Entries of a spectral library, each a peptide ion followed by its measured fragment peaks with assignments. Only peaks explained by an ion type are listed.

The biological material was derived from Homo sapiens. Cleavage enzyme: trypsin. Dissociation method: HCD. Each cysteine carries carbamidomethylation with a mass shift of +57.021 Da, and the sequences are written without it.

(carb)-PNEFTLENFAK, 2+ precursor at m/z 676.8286
[
113.071[1000] = a1
120.081[461] = Imm-F
129.102[393] = y1-H2O
130.086[313] = y1-NH3
141.066[944] = b1
147.113[522] = y1
187.144[160] = int. TL-CO
201.123[153] = y2-NH3
215.139[179] = int. TL
218.150[356] = y2
238.082[199] = b2-NH3
244.093[380] = int. NE
255.109[909] = b2
365.219[371] = y3
367.124[269] = b3-NH3
384.152[708] = b3
391.159[167] = int. NEF
462.230[154] = y4-NH3
479.261[519] = y4
590.290[209] = y5-H2O
608.304[438] = y5
822.437[718] = y7
969.503[470] = y8
]
Reliability: 99%